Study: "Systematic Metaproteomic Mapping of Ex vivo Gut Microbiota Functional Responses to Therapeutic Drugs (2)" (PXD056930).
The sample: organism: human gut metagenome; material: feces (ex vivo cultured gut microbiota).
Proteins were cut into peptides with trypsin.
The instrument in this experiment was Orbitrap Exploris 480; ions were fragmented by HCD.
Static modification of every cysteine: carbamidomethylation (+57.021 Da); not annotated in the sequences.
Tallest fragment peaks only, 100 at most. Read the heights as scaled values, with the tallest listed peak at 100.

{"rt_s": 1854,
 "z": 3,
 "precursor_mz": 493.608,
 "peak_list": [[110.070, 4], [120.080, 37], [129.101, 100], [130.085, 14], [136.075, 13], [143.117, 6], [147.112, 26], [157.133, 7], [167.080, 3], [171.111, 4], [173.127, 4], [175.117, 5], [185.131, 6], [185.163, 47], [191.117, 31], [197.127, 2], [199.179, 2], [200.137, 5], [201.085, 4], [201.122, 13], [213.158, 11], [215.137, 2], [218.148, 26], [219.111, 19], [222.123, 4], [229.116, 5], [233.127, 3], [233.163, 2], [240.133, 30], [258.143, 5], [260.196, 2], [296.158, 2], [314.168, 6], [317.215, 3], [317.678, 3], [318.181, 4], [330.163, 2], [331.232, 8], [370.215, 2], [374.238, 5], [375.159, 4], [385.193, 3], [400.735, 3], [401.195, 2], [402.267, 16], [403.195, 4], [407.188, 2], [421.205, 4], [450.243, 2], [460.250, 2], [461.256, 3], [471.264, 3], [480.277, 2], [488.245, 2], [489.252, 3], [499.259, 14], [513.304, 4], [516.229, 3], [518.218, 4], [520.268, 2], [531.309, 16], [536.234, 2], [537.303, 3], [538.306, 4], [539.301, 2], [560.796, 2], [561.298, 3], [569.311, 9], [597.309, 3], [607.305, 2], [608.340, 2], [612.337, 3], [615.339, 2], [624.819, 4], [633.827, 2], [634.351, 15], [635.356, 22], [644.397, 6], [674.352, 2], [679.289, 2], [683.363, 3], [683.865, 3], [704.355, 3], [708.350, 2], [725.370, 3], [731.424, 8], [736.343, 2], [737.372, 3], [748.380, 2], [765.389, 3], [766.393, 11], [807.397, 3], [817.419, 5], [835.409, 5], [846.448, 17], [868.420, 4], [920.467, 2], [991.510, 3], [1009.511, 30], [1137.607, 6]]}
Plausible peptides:
1) IVEKYDSLEALAK (prob. 0.99)
PTMs: none; Formula: C67H111N15O22; Monoisotopic mass: 1477.8028 Da; Explained intensity: 54%; Bond coverage: 12 of 12; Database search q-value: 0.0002; Observed mass: 1477.802 Da; Stretches of unproven order: none
Assigned peaks: 147.112 y1 | 218.148 y2 | 331.232 y3 | 402.267 y4 | 531.309 y5 | 644.397 y6 | 731.424 y7 | 846.448 y8 | 1009.511 y9 | 1137.607 y10 | 569.311 y10²⁺ | 633.827 y11²⁺ | 683.363 y12²⁺ | 213.158 b2 | 748.380 b6 | 835.409 b7 | 129.101 y1-H2O | 130.085 y1-NH3 | 200.137 y2-H2O | 201.122 y2-NH3 | 513.304 y5-H2O | 991.510 y9-H2O | 560.796 y10-NH3²⁺ | 624.819 y11-H2O²⁺ | 674.352 y12-H2O²⁺ | 185.163 a2 | 296.158 internal LEA-H2O | 314.168 internal LEA | 330.163 internal SLE | 403.195 internal EKY-H2O | 407.188 internal KYD | 421.205 internal EKY | 536.234 internal EKYD | 136.075 Y immonium | 561.298 y10-NH3²⁺ 13C | 683.865 y12²⁺ 13C
Further peaks fit a co-eluting peptide: AFMPYGGIK (2+), giving 219.111 b2 | 260.196 y2 | 317.215 y3 | 374.238 y4 | 537.303 y5 | 634.351 y6 | 765.389 y7